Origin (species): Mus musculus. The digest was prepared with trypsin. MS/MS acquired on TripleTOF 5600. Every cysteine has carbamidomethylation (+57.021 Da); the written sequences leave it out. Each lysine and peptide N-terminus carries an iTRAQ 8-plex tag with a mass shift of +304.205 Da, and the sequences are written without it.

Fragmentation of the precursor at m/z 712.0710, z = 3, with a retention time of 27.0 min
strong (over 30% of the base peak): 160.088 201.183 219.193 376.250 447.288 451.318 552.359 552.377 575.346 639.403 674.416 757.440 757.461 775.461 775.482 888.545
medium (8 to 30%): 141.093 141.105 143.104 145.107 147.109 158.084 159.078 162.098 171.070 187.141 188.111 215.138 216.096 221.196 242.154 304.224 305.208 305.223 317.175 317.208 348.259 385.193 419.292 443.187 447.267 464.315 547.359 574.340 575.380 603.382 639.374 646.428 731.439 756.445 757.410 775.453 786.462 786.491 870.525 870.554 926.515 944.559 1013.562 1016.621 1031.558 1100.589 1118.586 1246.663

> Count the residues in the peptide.
15 residues.

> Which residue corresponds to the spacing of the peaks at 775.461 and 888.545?
The separation is 113.084, consistent with leucine or isoleucine (L/I) at residue mass 113.084.

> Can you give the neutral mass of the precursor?
Evaluating 3 × (m/z − 1.00728) gives 2133.191 Da.

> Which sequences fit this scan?
AAQVTIQSSGTFSTK (prob. 99%)

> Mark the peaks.
159.078 is int GT; 215.138 is int TI; 216.096 is int QS; 348.259 is a1+; 376.250 is b1+; 419.292 is a2+; 447.288 is b2+; 451.318 is y1+; 547.359 is a3+; 552.359 is y2+; 575.346 is b3+; 639.403 is y3+; 674.416 is b4+; 757.461 is b5-H2O+; 775.461 is b5+; 786.462 is y4+; 870.525 is b6-H2O+; 888.545 is b6+; 926.515 is y6-H2O+; 1013.562 is y7-H2O+; 1016.621 is b7+; 1031.558 is y7+; 1100.589 is y8-H2O+; 1118.586 is y8+; 1246.663 is y9+

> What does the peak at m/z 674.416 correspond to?
The peak at m/z 674.416 belongs to b4+, i.e. the first 4 residues (AAQV), charge 1+.

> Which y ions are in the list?
y1, y2, y3, y4, y7, y8 and y9.

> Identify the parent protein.
Alpha-2-macroglobulin (A2M, Q7SIH1, Bos taurus), residues 1312 to 1326.

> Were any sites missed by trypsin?
Missed sites: 0.